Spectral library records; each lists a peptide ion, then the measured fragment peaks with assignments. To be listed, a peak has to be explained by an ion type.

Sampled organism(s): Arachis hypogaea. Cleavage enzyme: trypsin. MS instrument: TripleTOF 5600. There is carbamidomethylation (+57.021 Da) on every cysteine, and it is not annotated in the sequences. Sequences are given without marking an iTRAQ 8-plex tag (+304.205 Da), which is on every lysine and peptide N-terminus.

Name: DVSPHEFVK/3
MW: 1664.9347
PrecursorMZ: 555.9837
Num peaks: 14
110.070 999 imm H
305.213 307 tag ion
420.246 631 b(1)
451.317 677 y(1)
511.229 55 int PHEF
519.307 261 b(2)
550.382 188 y(2)
578.343 82 a(3)
588.323 465 b(3)-H2O
606.340 755 b(3)
697.461 310 y(3)
703.391 92 b(4)
826.491 95 y(4)
969.495 241 b(6)
Posterior probability: 99%

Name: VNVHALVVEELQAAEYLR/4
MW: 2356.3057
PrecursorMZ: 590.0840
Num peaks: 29
110.073 356 imm H
136.077 320 imm Y
175.120 301 y(1)
229.117 89 int VE
242.152 78 int LQ
259.093 89 int EE
288.207 129 y(2)
305.211 131 tag ion
404.283 89 b(1)
434.233 79 y(3)-NH3
451.268 147 y(3)
518.334 189 b(2)
580.317 173 y(4)
617.391 407 b(3)
651.348 682 y(5)
652.327 68 y(11)-NH3^2
697.891 131 b(10)^2
722.380 647 y(6)
726.461 172 a(4)
754.451 535 b(4)
825.488 889 b(5)
832.429 94 y(7)-H2O
850.432 173 y(7)
938.578 999 b(6)
963.516 58 y(8)
1037.644 948 b(7)
1136.720 176 b(8)
1265.749 199 b(9)
1507.862 62 b(11)
Posterior probability: 99%